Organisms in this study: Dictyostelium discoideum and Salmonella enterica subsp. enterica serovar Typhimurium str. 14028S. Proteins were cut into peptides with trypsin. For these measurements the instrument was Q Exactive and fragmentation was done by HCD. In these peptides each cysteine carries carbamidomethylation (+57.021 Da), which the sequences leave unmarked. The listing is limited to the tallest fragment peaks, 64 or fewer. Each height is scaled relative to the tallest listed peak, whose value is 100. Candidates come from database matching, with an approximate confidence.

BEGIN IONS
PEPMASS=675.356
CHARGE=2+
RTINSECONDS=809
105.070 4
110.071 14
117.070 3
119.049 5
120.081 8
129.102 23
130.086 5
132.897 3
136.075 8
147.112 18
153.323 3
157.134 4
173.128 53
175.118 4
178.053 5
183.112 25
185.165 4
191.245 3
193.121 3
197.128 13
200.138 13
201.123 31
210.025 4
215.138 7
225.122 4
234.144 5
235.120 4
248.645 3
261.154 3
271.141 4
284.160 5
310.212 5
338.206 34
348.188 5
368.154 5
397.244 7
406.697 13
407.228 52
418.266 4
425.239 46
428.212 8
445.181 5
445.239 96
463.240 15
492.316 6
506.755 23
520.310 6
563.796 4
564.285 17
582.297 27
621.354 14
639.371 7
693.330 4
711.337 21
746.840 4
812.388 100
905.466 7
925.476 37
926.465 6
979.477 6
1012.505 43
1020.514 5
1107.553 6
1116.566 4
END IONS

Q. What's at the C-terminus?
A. K, that is, lysine.

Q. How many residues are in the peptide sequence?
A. Its length is 12 residues.

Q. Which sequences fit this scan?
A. [-17.0265]-QLLSITEHPNSK [99%]

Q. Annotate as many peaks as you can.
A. H immonium = 110.071, y1-18 = 129.102, y1-17 = 130.086, y1 = 147.112, int. LS-28 = 173.128, int. LS-18 = 183.112, a2 = 197.128, int. LS = 201.123, int. IT = 215.138, b2 = 225.122, y2 = 234.144, int. HP = 235.120, a3 = 310.212, b3 = 338.206, y3 = 348.188, int. TEH = 368.154, a4 = 397.244, y7^2+ = 406.697, b4-18 = 407.228, b4 = 425.239, y4-17 = 428.212, y4 = 445.239, y8^2+ = 463.240, y9^2+ = 506.755, b5-18 = 520.310, y5-18 = 564.285, y5 = 582.297, b6-18 = 621.354, b6 = 639.371, y6-18 = 693.330, y6 = 711.337, y7 = 812.388, b8 = 905.466, y8 = 925.476, y9 = 1012.505, b10 = 1116.566

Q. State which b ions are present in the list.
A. b2, b3, b4, b6, b8 and b10.

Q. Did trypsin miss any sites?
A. Count: 0.

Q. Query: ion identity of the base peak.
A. That's y7 at m/z 812.388, in other words the last 7 residues (TEHPNSK), charge 1+.

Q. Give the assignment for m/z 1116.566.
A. That peak, m/z 1116.566, is b10: the first 10 residues (QLLSITEHPN), charge 1+.